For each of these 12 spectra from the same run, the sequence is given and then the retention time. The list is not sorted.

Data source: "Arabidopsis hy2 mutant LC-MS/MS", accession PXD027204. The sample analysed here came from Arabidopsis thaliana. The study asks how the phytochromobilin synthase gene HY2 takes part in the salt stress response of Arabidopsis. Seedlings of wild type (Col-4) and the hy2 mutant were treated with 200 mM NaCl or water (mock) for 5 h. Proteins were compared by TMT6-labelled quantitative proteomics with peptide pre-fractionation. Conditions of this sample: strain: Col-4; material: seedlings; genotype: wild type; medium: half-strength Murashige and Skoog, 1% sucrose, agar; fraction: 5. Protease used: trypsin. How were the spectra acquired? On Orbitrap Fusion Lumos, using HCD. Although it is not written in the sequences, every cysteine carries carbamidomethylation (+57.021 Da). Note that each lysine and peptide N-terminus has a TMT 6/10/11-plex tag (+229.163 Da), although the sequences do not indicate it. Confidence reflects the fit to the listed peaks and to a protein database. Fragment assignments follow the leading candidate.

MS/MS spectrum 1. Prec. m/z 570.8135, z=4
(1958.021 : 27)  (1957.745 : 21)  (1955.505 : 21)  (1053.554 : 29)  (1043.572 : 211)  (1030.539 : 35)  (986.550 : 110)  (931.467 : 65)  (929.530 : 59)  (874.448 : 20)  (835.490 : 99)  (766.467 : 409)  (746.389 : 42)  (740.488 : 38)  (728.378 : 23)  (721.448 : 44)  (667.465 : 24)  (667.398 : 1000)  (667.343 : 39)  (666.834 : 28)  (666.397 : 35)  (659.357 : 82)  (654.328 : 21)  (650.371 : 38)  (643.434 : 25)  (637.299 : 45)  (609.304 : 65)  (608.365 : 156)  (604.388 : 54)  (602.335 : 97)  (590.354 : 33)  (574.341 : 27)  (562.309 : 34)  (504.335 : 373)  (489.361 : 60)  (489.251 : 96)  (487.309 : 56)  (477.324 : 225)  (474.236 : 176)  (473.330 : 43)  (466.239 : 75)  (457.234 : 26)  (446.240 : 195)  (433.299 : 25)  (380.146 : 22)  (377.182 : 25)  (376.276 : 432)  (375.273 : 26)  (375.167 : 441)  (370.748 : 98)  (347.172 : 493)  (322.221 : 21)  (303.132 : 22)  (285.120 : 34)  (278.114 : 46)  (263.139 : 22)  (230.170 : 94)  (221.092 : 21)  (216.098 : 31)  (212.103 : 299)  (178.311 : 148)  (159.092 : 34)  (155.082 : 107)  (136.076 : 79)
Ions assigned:
376.28 y1 +K
477.32 y2 +T
608.37 y3 +M
721.45 y4 +L
835.49 y5 +N
489.25 b3 +DSG
602.34 b4 +I
659.36 b5 +G
746.39 b6 +S
874.45 b7 +Q
931.47 b8 +G
1030.54 b9 +V
590.35 y3-H2O
728.38 b6-H2O
574.34 a4
285.12 TNS-H2O internal
303.13 TNS internal
230.17 intact tag
Ranked matches:
1. DSGIGSQGVTNSINLMTK [near certain]
Elution time: 81.5 minutes

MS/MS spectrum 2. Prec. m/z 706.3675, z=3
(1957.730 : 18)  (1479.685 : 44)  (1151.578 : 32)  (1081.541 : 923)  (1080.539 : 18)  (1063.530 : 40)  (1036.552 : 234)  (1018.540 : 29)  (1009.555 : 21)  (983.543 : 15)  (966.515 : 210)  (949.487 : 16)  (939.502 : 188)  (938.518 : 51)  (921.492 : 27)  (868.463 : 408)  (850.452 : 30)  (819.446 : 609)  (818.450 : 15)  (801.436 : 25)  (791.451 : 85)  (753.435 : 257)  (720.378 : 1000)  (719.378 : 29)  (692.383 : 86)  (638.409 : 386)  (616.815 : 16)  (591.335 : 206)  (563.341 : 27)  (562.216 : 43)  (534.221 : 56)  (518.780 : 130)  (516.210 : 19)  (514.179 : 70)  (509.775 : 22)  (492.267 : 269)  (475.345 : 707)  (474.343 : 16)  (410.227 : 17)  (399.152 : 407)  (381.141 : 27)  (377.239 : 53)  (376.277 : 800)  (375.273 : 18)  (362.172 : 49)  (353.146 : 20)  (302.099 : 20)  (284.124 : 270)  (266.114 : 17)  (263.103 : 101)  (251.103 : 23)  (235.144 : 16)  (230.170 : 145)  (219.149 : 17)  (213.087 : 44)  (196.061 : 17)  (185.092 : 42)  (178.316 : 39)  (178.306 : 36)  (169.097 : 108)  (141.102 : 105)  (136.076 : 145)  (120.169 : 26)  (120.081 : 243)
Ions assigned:
376.28 y1 +K
475.35 y2 +V
638.41 y3 +Y
753.44 y4 +D
868.46 y5 +D
939.50 y6 +A
1036.55 y7 +P
518.78 y7^2
1151.58 y8 +D
377.24 b1 +F
492.27 b2 +D
591.34 b3 +V
720.38 b4 +E
819.45 b5 +V
966.52 b6 +F
1081.54 b7 +D
1479.69 b11
850.45 y5-H2O
921.49 y6-H2O
1018.54 y7-H2O
509.78 y7-H2O^2
801.44 b5-H2O
1063.53 b7-H2O
563.34 a3
692.38 a4
791.45 a5
938.52 a6
141.10 PA-CO internal
169.10 PA internal
185.09 DP-CO internal
213.09 DP internal
263.10 FD internal
284.12 DPA internal
302.10 ADD internal
362.17 VFD internal
399.15 DPAD internal
562.22 PADDY internal
120.08 immonium F
136.08 immonium Y
230.17 intact tag
Ranked matches:
1. FDVEVFDPADDYVK [near certain]
Elution time: 97.8 minutes

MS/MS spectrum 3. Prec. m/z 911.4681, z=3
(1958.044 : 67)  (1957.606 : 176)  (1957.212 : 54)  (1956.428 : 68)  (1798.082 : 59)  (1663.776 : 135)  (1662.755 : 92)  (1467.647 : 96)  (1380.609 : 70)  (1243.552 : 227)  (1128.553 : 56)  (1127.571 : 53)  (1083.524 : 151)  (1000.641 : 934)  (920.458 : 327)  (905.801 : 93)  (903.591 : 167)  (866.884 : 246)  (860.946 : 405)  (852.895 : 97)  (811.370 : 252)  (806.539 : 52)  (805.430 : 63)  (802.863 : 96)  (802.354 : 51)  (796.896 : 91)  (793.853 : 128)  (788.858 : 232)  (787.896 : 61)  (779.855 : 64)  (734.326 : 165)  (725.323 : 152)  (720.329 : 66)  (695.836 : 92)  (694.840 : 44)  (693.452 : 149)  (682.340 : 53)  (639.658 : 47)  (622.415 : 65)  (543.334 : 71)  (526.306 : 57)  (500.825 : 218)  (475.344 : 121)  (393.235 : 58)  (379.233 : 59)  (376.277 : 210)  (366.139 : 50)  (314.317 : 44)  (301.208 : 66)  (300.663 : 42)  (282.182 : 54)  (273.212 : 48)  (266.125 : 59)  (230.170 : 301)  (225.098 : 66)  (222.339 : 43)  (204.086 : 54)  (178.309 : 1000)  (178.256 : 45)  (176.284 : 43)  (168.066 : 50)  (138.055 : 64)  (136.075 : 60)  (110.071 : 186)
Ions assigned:
376.28 y1 +K
475.34 y2 +V
622.42 y3 +F
693.45 y4 +A
806.54 y5 +I
903.59 y6 +P
1000.64 y7 +P
500.83 y7^2
301.21 b1 +A
543.33 b3 +IE
805.43 b5 +FD
920.46 b6 +D
1083.52 b7 +Y
1243.55 b8 +C
1380.61 b9 +H
1467.65 b10 +S
734.33 b10^2
802.86 b11^2 +H
866.88 b12^2 +Q
725.32 b10-H2O^2
793.85 b11-H2O^2
273.21 a1
905.80 parent-NH3^3
225.10 HS internal
266.13 HQ internal
282.18 PIA internal
379.23 PPIA internal
526.31 PPIAF internal
110.07 immonium H
136.08 immonium Y
230.17 intact tag
Ranked matches:
1. AIEFDDYCHSHQPPIAFVK [near certain]
Elution time: 83.6 minutes

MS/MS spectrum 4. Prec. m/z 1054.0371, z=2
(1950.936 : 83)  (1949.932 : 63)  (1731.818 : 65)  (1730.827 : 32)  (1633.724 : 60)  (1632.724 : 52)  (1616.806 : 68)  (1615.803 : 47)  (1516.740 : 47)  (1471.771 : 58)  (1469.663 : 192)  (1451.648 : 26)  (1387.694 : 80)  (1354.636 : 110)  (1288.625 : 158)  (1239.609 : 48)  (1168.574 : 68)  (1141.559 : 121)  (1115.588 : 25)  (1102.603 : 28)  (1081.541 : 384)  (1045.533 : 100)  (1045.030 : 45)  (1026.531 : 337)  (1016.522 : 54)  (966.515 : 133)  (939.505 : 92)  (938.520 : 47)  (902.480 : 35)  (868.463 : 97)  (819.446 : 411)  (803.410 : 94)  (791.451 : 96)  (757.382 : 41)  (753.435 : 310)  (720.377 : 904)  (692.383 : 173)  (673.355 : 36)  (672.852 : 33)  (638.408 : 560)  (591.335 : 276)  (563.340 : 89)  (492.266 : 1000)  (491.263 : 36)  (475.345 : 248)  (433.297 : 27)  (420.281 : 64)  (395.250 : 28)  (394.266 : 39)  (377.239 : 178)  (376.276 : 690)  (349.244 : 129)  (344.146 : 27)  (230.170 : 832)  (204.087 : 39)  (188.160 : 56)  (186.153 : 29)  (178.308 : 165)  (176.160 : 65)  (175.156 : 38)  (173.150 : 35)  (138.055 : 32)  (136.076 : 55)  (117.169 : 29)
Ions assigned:
376.28 y1 +K
475.35 y2 +V
638.41 y3 +Y
753.44 y4 +D
868.46 y5 +D
939.51 y6 +A
1026.53 y7 +S
1141.56 y8 +D
1288.63 y9 +F
1387.69 y10 +V
1516.74 y11 +E
1615.80 y12 +V
1730.83 y13 +D
377.24 b1 +F
492.27 b2 +D
591.34 b3 +V
720.38 b4 +E
819.45 b5 +V
966.52 b6 +F
1081.54 b7 +D
1168.57 b8 +S
1239.61 b9 +A
1354.64 b10 +D
1469.66 b11 +D
1632.72 b12 +Y
1451.65 b11-H2O
349.24 a1
563.34 a3
692.38 a4
791.45 a5
938.52 a6
1045.03 parent-H2O^2
1045.53 parent-NH3^2
344.15 DVE internal
136.08 immonium Y
230.17 intact tag
1616.81 y12 M+1
1633.72 b12 M+1
1731.82 y13 M+1
Ranked matches:
1. FDVEVFDSADDYVK [near certain]
Elution time: 96.8 minutes

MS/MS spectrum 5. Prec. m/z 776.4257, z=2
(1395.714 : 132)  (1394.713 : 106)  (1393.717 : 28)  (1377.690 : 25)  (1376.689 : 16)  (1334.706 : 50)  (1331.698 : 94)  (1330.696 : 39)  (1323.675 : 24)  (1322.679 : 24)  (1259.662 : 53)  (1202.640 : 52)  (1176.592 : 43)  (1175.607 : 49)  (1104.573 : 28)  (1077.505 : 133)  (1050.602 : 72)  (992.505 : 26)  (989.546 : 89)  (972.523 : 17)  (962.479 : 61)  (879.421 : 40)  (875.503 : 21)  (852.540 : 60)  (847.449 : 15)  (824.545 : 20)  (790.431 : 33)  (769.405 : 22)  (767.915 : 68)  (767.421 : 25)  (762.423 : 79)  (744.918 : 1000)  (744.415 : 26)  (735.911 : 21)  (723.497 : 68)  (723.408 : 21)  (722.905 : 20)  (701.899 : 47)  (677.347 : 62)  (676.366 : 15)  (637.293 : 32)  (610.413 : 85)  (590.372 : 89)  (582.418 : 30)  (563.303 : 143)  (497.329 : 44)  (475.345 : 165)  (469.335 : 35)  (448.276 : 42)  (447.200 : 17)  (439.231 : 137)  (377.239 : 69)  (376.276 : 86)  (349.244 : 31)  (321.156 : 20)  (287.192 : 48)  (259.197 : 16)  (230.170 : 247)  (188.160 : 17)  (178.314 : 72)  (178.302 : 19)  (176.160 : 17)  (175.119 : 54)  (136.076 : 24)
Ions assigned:
376.28 y1 +K
475.35 y2 +V
590.37 y3 +D
762.42 y5 +GD
875.50 y6 +L
989.55 y7 +N
1104.57 y8 +D
1175.61 y9 +A
377.24 b1 +F
448.28 b2 +A
563.30 b3 +D
677.35 b4 +N
790.43 b5 +L
847.45 b6 +G
962.48 b7 +D
1077.51 b8 +D
744.42 y5-H2O
972.52 y7-NH3
349.24 a1
767.42 parent-H2O^2
767.92 parent-NH3^2
230.17 intact tag
Ranked matches:
1. FADNLGDDVK [near certain]
Probably co-isolated: GPIILEM(+15.99)DTYR, 2+, precursor 776.92. Ions: y1 175.12, y3 439.23, b3 497.33, b4 610.41, b5 723.50, b6 852.54
Elution time: 64.5 minutes

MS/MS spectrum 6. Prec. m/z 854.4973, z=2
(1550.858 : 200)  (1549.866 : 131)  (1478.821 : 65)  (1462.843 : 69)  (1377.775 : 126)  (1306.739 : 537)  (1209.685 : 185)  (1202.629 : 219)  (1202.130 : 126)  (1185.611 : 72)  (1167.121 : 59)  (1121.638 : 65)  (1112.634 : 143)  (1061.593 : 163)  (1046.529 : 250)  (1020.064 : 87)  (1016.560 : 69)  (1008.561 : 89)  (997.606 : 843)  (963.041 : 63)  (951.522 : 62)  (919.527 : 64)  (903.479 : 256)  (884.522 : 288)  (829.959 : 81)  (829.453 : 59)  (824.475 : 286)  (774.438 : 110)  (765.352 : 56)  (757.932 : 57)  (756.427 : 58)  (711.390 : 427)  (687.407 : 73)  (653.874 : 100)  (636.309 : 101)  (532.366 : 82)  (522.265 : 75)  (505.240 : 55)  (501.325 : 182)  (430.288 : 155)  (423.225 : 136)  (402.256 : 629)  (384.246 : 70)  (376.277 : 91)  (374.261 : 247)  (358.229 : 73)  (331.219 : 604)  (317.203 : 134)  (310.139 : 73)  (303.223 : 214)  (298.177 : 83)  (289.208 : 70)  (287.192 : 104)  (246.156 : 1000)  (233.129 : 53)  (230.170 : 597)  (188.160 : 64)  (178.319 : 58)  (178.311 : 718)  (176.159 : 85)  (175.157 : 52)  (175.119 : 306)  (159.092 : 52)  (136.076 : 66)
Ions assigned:
175.12 y1 +R
246.16 y2 +A
884.52 y8
997.61 y9 +L
1112.63 y10 +D
1209.69 y11 +P
1306.74 y12 +P
653.87 y12^2
1377.78 y13 +A
331.22 b1 +T
402.26 b2 +A
711.39 b5 +PPD
824.48 b6 +L
1008.56 b8 +PS
1121.64 b9 +L
1462.84 b12 +LLD
384.25 b2-H2O
303.22 a1
374.26 a2
298.18 LPS internal
310.14 PPD internal
423.23 PPDL internal
230.17 intact tag
Ranked matches:
1. TAPPDLPSLLLDAR [near certain]
Elution time: 94.8 minutes

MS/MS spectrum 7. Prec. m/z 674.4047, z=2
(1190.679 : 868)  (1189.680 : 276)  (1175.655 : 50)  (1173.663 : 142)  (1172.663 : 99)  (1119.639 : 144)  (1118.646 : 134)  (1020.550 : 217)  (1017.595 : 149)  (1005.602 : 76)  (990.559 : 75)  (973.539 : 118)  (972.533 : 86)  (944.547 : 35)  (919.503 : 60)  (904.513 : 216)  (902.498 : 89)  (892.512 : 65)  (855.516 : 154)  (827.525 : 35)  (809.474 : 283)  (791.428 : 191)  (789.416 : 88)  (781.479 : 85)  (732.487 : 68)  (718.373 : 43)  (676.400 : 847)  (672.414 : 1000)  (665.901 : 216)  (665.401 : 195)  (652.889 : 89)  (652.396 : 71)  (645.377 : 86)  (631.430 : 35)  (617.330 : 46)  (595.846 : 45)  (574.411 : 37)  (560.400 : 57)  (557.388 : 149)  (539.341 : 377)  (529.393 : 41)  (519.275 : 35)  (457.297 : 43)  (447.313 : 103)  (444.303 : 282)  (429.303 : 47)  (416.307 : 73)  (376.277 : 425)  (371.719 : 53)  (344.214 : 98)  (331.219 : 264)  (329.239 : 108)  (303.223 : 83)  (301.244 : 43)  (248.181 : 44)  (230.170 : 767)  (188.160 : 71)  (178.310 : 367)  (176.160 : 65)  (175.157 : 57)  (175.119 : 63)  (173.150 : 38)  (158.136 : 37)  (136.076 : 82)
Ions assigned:
376.28 y1 +K
539.34 y2 +Y
676.40 y3 +H
791.43 y4 +D
904.51 y5 +L
1017.60 y6 +L
331.22 b1 +T
444.30 b2 +L
557.39 b3 +L
672.41 b4 +D
809.47 b5 +H
972.53 b6 +Y
303.22 a1
416.31 a2
529.39 a3
781.48 a5
944.55 a6
665.40 parent-H2O^2
665.90 parent-NH3^2
136.08 immonium Y
230.17 intact tag
Ranked matches:
1. TLLDHYK [near certain]
Probably co-isolated: NLCTAIAK, 2+, precursor 674.91. Ions: y2 447.31, b2 457.30, y3 560.40, b3 617.33, b4 718.37, y5 732.49, b5 789.42, y6 892.51, b6 902.50, b7 973.54, y7 1005.60
Elution time: 51.7 minutes

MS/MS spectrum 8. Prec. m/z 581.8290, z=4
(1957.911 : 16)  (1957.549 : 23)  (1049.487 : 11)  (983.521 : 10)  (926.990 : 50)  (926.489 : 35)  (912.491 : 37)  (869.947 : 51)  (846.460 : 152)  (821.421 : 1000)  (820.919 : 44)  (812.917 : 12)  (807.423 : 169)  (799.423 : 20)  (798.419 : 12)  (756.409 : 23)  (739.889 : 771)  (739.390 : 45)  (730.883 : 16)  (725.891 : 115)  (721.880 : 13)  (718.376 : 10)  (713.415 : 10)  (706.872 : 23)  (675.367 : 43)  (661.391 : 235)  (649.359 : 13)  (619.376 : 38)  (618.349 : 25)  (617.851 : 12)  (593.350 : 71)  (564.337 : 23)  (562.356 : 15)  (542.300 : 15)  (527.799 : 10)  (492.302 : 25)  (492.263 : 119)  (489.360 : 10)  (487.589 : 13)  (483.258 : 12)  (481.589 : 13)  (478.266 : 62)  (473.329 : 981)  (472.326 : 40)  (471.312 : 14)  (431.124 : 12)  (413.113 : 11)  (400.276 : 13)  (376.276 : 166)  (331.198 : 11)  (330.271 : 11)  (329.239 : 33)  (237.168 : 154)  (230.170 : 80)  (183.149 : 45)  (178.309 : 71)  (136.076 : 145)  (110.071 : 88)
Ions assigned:
376.28 y1 +K
473.33 y2 +P
237.17 y2^2
329.24 b1 +V
492.30 b2 +Y
593.35 b3 +T
617.85 b9^2
675.37 b10^2 +D
739.89 b11^2 +E
821.42 b12^2 +Y
869.95 b13^2 +P
926.49 b14^2 +I
730.88 b11-H2O^2
136.08 immonium Y
230.17 intact tag
926.99 b14^2 M+1
Ranked matches:
1. VYTPSTSLRDEYPIPK [near certain]
Elution time: 72.7 minutes

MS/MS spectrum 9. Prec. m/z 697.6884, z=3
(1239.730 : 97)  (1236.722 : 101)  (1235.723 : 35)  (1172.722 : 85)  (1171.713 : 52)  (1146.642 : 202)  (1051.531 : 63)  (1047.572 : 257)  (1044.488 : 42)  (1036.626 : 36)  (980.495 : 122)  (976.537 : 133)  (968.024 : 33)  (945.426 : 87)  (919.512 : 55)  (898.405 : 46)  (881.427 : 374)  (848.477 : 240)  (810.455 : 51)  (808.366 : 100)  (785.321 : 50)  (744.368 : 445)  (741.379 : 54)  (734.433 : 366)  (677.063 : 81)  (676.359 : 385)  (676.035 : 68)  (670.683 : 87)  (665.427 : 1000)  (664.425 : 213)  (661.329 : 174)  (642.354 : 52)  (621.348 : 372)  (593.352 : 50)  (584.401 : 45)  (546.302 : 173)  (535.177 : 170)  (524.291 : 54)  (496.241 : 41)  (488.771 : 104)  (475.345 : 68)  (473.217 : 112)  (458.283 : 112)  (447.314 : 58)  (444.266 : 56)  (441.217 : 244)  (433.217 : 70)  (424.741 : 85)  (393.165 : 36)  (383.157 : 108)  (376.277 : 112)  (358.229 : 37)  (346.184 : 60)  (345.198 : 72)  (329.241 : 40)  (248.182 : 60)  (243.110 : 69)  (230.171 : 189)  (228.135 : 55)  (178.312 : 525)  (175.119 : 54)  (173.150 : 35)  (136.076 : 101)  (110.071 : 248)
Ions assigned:
175.12 y1 +R
346.18 y3 +GN
433.22 y4 +S
546.30 y5 +I
661.33 y6 +D
808.37 y7 +M(+15.99)
945.43 y8 +H
473.22 y8^2
1044.49 y9 +V
345.20 b1 +D
458.28 b2 +L
621.35 b3 +Y
734.43 b4 +I
848.48 b5 +N
976.54 b6 +Q
1047.57 b7 +A
1146.64 b8 +V
642.35 b9^2 +H
744.37 y7-CH4SO
881.43 y8-CH4SO
441.22 y8-CH4SO^2
980.50 y9-CH4SO
1051.53 y10-CH4SO
593.35 a3
676.36 parent-CH4SO^3
110.07 immonium H
136.08 immonium Y
230.17 intact tag
Ranked matches:
1. DLYINQAVHM(+15.99)DISGNR [near certain]
Elution time: 62.7 minutes

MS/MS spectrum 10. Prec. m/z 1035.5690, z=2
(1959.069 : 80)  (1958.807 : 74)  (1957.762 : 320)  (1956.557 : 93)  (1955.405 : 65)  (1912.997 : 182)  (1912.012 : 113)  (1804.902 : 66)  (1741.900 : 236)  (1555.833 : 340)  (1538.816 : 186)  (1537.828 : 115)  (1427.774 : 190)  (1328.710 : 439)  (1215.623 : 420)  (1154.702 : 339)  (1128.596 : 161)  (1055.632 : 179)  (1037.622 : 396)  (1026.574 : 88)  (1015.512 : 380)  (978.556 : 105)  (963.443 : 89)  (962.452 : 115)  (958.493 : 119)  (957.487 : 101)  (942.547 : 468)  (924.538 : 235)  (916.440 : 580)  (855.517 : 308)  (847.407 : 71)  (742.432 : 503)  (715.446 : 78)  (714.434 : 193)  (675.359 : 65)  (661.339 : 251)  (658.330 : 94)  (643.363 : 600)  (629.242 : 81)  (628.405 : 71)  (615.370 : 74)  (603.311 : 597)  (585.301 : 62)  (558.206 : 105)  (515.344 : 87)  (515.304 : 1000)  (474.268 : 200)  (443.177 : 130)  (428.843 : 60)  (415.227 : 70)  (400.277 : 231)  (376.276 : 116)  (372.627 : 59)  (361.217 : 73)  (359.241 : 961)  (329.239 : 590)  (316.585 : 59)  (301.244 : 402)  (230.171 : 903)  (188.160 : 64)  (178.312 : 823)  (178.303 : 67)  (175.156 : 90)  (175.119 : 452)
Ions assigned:
175.12 y1 +R
359.24 y3 +AI
474.27 y4 +D
603.31 y5 +E
916.44 y8 +PTD
1015.51 y9 +V
1128.60 y10 +I
1215.62 y11 +S
1328.71 y12 +L
1427.77 y13 +V
1555.83 y14 +Q
1741.90 y16 +AD
329.24 b1 +V
400.28 b2 +A
515.30 b3 +D
643.36 b4 +Q
742.43 b5 +V
855.52 b6 +L
942.55 b7 +S
1055.63 b8 +I
1154.70 b9 +V
585.30 y5-H2O
1537.83 y14-H2O
1538.82 y14-NH3
924.54 b7-H2O
1037.62 b8-H2O
301.24 a1
615.37 a4
714.43 a5
1026.57 parent-H2O^2
443.18 PTDE internal
558.21 PTDED internal
629.24 PTDEDA internal
230.17 intact tag
Ranked matches:
1. VADQVLSIVPTDEDAIR [near certain]
Elution time: 91.7 minutes

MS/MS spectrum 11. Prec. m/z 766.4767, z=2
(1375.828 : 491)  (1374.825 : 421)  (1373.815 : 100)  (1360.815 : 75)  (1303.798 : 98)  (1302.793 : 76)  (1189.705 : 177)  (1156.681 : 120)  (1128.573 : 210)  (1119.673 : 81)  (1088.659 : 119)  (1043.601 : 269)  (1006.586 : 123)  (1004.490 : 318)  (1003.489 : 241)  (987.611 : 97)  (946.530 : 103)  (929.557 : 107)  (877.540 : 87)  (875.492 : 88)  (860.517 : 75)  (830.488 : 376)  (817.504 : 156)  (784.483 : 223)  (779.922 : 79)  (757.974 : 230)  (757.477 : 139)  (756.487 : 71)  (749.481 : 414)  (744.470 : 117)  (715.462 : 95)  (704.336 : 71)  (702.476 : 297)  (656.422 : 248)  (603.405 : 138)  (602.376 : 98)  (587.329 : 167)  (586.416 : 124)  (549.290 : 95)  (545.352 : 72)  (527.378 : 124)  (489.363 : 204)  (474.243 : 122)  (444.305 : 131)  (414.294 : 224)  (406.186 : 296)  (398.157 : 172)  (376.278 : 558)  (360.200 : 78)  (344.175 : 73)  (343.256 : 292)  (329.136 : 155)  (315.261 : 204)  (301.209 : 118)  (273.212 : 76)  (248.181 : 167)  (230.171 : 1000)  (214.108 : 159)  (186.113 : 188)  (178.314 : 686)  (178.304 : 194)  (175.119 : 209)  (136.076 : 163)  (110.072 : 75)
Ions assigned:
376.28 y1 +K
489.36 y2 +I
603.41 y3 +N
702.48 y4 +V
817.50 y5 +D
987.61 y7 +GI
1088.66 y8 +T
1189.71 y9 +T
343.26 b1 +L
444.31 b2 +T
545.35 b3 +T
602.38 b4 +G
715.46 b5 +I
830.49 b6 +D
929.56 b7 +V
1043.60 b8 +N
1156.68 b9 +I
315.26 a1
757.48 parent-H2O^2
757.97 parent-NH3^2
230.17 intact tag
Ranked matches:
1. LTTGIDVNIK [near certain]
Probably co-isolated: FGDVVQAPLK, 2+, precursor 766.47. Ions: b3 549.29, y3 586.42, b6 875.49, b7 946.53
Elution time: 75.5 minutes

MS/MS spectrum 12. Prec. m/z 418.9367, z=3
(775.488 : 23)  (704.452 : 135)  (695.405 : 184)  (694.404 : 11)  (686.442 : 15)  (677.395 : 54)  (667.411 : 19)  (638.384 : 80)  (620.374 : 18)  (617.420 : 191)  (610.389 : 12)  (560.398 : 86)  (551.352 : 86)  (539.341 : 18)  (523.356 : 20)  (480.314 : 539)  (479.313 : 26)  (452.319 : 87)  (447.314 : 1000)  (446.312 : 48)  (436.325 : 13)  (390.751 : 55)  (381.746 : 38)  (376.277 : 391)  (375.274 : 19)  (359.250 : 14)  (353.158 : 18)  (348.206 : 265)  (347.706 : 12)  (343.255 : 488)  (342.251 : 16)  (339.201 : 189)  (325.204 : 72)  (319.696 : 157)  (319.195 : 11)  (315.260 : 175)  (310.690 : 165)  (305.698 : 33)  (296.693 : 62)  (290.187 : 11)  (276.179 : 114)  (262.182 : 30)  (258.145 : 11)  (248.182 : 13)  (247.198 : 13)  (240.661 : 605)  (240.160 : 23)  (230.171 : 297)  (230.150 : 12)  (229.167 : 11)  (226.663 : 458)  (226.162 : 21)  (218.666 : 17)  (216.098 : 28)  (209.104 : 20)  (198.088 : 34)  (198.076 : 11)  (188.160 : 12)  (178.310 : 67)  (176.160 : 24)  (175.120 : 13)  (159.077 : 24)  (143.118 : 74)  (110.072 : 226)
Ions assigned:
376.28 y1 +K
447.31 y2 +A
560.40 y3 +I
617.42 y4 +G
704.45 y5 +S
775.49 y6 +A
343.26 b1 +I
480.31 b2 +H
240.66 b2^2
551.35 b3 +A
276.18 b3^2
638.38 b4 +S
319.70 b4^2
695.41 b5 +G
348.21 b5^2
359.25 y1-NH3
686.44 y5-H2O
620.37 b4-H2O
310.69 b4-H2O^2
677.40 b5-H2O
339.20 b5-H2O^2
315.26 a1
452.32 a2
523.36 a3
610.39 a4
667.41 a5
159.08 AS internal
198.09 ASG-H2O internal
209.10 HA internal
216.10 ASG internal
258.15 SGI internal
353.16 HASG internal
110.07 immonium H
230.17 intact tag
Ranked matches:
1. IHASGIAK [near certain]
Elution time: 30.3 minutes